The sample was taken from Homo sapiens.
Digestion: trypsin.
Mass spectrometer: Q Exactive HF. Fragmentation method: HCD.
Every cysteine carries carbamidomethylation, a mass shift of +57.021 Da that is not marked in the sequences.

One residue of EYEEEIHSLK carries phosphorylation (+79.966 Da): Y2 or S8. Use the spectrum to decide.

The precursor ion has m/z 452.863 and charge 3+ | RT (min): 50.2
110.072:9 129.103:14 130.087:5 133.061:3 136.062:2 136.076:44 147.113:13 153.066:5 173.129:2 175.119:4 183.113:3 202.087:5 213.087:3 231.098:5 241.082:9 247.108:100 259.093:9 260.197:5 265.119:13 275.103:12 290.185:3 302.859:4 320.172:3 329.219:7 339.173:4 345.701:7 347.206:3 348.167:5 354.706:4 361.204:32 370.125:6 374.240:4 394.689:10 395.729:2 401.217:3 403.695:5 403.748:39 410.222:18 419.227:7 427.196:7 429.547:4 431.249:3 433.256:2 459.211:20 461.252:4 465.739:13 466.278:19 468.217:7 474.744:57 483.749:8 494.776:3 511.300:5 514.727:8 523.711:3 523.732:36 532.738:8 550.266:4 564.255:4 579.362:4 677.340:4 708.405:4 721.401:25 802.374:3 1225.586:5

The site is S8, and the peptide is written EYEEEIHS[Phospho]LK. Looking at y3 at 427.196, y7++ at 468.217 and y8++ at 532.738, the match is with S8, not with Y2.

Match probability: 99%
Annotated peaks:
110.072,imm. H
129.103,y1-H2O
130.087,y1-NH3
136.076,imm. Y
147.113,y1
260.197,y2
265.119,a2
275.103,b2-H2O
290.185,y5-H3PO4++
329.219,y3-H3PO4
339.173,y5++
354.706,y6-H3PO4++
394.689,y6-H2O++
403.695,y6++
419.227,y7-H3PO4++
427.196,y3
459.211,y7-H2O++
466.278,y4-H3PO4
468.217,y7++
483.749,y8-H3PO4++
523.732,y8-H2O++
532.738,y8++
564.255,y4
579.362,y5-H3PO4
677.340,y5
708.405,y6-H3PO4